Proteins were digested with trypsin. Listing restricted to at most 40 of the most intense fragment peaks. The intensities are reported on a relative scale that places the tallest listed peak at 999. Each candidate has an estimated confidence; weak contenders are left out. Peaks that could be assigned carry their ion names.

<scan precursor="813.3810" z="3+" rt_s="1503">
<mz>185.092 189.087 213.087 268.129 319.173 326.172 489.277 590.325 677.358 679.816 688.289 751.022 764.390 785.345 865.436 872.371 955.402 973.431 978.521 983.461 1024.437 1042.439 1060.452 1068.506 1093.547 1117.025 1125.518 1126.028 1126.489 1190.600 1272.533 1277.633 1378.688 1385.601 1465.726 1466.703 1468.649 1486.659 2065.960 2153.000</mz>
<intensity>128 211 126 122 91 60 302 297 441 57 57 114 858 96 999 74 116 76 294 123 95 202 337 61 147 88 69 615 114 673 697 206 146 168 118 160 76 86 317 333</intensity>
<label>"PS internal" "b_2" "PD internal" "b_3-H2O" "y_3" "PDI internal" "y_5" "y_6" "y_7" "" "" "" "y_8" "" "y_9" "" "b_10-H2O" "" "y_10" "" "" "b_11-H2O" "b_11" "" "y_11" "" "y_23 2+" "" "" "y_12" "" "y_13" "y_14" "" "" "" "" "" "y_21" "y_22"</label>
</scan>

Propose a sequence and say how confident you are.
STPSTSSTSHSTSPDITSSTGLSGR 99%

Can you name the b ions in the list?
b2 and b11.

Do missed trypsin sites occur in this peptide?
None.